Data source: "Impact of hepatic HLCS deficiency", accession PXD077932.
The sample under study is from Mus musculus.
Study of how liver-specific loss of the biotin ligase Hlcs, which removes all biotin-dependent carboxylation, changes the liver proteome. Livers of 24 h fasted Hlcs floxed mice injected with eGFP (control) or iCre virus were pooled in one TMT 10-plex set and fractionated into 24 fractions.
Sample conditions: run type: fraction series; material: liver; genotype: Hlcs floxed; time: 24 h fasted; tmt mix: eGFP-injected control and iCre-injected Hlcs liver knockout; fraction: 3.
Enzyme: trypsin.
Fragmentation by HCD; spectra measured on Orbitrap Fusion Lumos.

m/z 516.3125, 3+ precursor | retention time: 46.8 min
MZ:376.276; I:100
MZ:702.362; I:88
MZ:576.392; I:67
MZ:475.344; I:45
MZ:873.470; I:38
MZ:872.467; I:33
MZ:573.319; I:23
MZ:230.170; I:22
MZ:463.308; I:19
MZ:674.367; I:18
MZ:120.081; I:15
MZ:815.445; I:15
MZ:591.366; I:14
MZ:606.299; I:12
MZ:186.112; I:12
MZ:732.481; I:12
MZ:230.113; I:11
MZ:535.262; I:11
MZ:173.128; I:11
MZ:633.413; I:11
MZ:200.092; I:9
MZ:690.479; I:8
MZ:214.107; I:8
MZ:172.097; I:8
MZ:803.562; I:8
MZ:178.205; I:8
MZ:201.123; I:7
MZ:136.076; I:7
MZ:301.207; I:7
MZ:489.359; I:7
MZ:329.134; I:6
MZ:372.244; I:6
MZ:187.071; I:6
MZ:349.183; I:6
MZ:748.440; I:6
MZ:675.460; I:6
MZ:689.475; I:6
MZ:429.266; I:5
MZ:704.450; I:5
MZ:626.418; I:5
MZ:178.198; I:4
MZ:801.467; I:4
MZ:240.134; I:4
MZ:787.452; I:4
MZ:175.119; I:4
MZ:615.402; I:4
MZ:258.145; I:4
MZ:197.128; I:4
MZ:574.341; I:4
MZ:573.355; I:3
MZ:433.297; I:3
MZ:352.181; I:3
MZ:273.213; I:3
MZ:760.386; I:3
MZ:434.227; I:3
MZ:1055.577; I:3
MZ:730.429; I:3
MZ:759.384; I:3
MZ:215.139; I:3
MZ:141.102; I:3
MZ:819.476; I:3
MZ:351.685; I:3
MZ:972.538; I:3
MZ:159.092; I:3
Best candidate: [TMT6plex]-AAGSGELGVTVK[TMT6plex]
Match probability: 99%
Alternative assignments: -
Modified residues: a TMT 6/10/11-plex tag on the N-terminus and a TMT 6/10/11-plex tag on K12
Formula: C62[13C]8H121N15[15N]2O21
Mass error: +1.6 ppm
Cleavages seen: 10 of 11
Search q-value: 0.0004
Protein: Filamin-B (Flnb, Q80X90)
Measured neutral mass: 1545.916 Da
Residues whose order the peaks leave open: S4-G5
Annotation: int(VT-CO) = 173.128, int(GE) = 187.071, int(VT) = 201.123, tag ion = 230.170, int(GVT-H2O) = 240.134, int(GVT) = 258.145, a1 = 273.213, b1 = 301.207, b2 = 372.244, y1 = 376.276, b3 = 429.266, y2 = 475.344, b5 = 573.319, y3 = 576.392, a6 = 674.367, y4 = 675.460, b6 = 702.362, y5 = 732.481, a7 = 787.452, b7 = 815.445, b8 = 872.467